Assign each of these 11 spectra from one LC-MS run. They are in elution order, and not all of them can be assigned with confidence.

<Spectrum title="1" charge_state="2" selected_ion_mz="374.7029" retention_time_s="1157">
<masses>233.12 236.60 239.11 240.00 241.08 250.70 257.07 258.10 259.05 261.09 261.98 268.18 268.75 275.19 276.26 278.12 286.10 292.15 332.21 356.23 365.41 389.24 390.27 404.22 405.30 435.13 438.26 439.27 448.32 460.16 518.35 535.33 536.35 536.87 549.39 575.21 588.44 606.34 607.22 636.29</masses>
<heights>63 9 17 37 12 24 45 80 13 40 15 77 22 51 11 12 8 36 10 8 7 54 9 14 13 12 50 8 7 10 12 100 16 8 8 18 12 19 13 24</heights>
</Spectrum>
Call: AAAPYQK
Assignment confidence: leaning
Close rivals: -
Neutral mass: 747.391 Da
Peak labels: 275.19 is y2; 438.26 is y3; 535.33 is y4; 268.18 is y4++; 606.34 is y5; 439.27 is y3 isotope; 536.35 is y4 isotope

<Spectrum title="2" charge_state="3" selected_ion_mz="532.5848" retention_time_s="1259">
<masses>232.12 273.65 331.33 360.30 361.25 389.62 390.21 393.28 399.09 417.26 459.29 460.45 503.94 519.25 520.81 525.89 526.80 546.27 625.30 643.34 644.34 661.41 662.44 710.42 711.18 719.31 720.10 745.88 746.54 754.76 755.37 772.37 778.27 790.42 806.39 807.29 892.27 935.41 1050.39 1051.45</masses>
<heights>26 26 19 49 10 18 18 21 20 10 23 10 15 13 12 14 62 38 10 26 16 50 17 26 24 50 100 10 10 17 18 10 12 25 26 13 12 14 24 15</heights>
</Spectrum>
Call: MTIEEDSLMGERGK
Assignment confidence: tentative
Close rivals: -
Neutral mass: 1594.733 Da
Peak labels: 360.30 is y3; 546.27 is y5; 273.65 is y5++; 790.42 is y7; 719.31 is b6; 806.39 is b7; 1050.39 is b9; 525.89 is b9++; 772.37 is y7-H2O; 526.80 is precursor-H2O+++; 361.25 is y3 isotope; 807.29 is b7 isotope; 1051.45 is b9 isotope

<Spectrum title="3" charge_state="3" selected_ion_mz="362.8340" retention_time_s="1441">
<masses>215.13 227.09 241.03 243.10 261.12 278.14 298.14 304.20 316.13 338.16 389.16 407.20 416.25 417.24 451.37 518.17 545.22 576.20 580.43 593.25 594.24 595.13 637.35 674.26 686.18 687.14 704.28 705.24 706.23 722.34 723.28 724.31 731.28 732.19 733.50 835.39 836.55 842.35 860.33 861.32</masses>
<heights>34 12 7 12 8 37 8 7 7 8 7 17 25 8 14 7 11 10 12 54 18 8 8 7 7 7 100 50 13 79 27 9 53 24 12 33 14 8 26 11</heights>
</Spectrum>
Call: unassigned
Neutral mass: 1085.480 Da

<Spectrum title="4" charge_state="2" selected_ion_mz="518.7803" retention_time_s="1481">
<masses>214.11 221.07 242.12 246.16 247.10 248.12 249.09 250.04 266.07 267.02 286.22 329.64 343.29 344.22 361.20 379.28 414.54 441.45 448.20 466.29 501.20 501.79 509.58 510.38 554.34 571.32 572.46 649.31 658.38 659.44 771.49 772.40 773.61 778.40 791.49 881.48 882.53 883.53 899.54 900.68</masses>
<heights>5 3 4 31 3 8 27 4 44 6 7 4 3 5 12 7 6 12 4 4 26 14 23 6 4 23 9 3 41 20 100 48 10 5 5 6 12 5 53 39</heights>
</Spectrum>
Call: unknown
Neutral mass: 1035.546 Da

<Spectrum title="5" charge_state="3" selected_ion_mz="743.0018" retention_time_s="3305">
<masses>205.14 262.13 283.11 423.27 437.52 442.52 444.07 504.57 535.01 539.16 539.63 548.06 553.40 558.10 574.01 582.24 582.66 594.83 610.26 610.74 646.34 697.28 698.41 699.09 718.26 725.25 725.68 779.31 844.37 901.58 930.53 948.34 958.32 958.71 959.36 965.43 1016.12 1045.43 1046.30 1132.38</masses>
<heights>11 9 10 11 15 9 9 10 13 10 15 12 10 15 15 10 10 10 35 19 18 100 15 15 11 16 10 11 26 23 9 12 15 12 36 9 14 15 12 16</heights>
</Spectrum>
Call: unknown
Neutral mass: 2225.984 Da

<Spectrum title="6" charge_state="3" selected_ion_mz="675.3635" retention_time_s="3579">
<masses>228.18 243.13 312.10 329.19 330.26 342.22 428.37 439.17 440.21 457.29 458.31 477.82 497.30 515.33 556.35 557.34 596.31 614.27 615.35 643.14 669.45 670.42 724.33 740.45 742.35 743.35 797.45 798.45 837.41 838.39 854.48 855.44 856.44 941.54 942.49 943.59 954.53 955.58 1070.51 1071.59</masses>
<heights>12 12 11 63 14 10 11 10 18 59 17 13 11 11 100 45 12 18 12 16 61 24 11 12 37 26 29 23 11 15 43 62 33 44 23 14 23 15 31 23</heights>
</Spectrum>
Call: none found
Neutral mass: 2023.069 Da

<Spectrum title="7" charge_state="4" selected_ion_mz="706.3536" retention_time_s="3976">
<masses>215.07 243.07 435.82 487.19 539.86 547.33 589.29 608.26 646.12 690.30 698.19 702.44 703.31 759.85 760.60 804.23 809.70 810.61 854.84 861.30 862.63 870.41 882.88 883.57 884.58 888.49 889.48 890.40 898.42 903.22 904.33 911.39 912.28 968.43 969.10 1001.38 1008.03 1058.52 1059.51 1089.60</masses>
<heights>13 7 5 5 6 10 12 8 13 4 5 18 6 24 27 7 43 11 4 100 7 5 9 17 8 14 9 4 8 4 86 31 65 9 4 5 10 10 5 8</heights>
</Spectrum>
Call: no peptide assigned
Neutral mass: 2821.385 Da

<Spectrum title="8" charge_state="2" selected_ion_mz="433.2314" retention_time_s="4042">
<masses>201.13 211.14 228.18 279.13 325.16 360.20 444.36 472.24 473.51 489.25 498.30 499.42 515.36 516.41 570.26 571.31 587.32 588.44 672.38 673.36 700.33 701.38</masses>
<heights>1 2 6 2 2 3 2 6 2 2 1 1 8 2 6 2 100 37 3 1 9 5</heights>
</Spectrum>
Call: unknown
Neutral mass: 864.448 Da

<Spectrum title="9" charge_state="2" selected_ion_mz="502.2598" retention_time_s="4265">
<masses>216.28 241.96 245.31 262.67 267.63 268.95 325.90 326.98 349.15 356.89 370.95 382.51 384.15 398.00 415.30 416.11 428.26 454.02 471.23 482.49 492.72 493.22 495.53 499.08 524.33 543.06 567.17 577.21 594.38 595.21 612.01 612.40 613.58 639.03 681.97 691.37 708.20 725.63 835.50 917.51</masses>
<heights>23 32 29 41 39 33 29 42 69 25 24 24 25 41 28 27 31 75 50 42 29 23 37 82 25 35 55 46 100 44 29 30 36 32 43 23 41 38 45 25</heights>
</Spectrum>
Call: not identified
Neutral mass: 1002.505 Da

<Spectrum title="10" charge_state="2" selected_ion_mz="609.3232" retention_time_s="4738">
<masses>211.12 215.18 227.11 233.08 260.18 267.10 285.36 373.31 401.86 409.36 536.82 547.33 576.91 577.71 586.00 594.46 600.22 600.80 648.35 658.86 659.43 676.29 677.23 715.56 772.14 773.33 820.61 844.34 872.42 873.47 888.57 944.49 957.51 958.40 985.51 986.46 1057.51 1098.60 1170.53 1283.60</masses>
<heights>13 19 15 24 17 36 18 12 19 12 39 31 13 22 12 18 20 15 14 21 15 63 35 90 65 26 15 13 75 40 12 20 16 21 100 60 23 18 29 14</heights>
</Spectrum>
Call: unidentified
Neutral mass: 1216.632 Da

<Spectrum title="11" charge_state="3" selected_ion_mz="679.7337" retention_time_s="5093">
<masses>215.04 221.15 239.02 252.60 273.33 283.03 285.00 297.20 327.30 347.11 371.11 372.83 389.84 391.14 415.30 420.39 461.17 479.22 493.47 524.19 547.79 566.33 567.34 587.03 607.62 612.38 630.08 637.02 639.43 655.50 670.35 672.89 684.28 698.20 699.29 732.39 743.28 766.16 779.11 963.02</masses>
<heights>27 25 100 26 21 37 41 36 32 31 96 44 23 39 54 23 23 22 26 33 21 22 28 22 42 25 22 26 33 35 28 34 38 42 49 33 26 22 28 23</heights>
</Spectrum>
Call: unknown
Neutral mass: 2036.179 Da

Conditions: The sample derives from Arabidopsis thaliana. Sample details: genotype: DCS6 overexpression (YFP tag); treatment: immunoprecipitation bait DCS6 (YFP tag). Protein digestion was performed with trypsin. The measurements used Orbitrap Fusion as the mass spectrometer and HCD for fragmentation. Fragment m/z values are accurate only to about 0.5.